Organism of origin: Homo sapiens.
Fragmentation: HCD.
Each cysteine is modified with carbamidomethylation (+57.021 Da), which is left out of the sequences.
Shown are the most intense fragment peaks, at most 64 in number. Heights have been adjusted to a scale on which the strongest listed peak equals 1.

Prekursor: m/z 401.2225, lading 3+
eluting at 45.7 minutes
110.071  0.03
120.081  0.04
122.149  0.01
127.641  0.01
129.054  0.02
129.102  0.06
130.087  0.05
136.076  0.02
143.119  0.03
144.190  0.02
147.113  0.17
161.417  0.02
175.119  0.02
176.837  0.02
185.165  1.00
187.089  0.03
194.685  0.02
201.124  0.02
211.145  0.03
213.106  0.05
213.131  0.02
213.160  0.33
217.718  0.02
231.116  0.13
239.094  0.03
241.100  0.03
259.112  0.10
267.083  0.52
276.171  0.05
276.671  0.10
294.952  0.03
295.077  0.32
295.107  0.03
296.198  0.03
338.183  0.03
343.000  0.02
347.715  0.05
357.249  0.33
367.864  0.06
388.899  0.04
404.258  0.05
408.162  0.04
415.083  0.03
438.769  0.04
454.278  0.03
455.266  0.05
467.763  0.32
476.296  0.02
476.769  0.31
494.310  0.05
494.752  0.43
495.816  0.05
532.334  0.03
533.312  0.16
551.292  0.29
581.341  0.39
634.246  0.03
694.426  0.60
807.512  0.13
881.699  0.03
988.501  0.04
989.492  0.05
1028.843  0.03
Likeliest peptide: (+42.01)-GLAHSLSRYR
Estimated probability: 35%
Not ruled out: another sequence or form (65%)
Observed mass: 1200.646 Da
Assignments: 110.071 immonium H; 338.183 y2; 175.119 y1; 136.076 immonium Y